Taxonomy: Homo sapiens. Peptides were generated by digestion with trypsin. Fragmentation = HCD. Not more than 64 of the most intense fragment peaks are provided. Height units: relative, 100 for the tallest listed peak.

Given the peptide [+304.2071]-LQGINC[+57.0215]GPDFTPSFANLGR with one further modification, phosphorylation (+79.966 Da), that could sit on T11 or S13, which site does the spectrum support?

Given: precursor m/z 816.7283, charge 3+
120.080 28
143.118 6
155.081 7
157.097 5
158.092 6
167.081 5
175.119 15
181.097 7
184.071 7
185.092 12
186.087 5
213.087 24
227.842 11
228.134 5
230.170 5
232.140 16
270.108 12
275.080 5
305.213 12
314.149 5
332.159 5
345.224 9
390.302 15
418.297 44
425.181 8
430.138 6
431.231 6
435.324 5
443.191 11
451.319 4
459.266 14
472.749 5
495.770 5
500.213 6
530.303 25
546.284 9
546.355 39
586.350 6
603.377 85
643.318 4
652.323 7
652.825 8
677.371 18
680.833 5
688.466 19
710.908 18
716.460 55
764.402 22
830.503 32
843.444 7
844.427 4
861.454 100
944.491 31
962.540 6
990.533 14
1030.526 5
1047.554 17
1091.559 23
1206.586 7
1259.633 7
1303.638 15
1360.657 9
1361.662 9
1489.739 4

Site: T11. Peptide: [+304.2071]-LQGINC[+57.0215]GPDFT[+79.9663]PSFANLGR. The ion evidence from y8++ at 431.231, y7 at 764.402 and y8 at 861.454 matches a modified T11 and not a modification on S13.

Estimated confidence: high, 99%
Peak identities: 120.080 (immonium F); 155.081 (internal GP); 157.097 (internal PS-CO); 158.092 (y1-NH3); 167.081 (internal PS-H2O); 175.119 (y1); 185.092 (internal PS); 186.087 (internal QG); 213.087 (internal PD); 228.134 (internal IN); 232.140 (y2); 270.108 (internal GPD); 275.080 (internal NC[+57.0215]); 305.213 (tag ion); 314.149 (internal PSF-H2O); 332.159 (internal PSF); 345.224 (y3); 390.302 (a1); 418.297 (b1); 430.138 (internal C[+57.0215]GPD); 431.231 (y8++); 459.266 (y4); 472.749 (y9-H3PO4++); 530.303 (y5); 546.284 (y10-H3PO4++); 546.355 (b2); 586.350 (b3-NH3); 603.377 (b3); 652.323 (y12-H3PO4++); 652.825 (y12-H3PO4++ M+1); 677.371 (y6); 680.833 (y13-H3PO4++); 688.466 (a4); 716.460 (b4); 764.402 (y7); 830.503 (b5); 843.444 (y8-H2O); 844.427 (y8-NH3); 861.454 (y8); 944.491 (y9-H3PO4); 962.540 (a6); 990.533 (b6); 1030.526 (b7-NH3); 1047.554 (b7); 1091.559 (y10-H3PO4); 1206.586 (y11-H3PO4); 1259.633 (b9); 1303.638 (y12-H3PO4); 1360.657 (y13-H3PO4); 1361.662 (y13-H3PO4 M+1); 1489.739 (b11-H3PO4)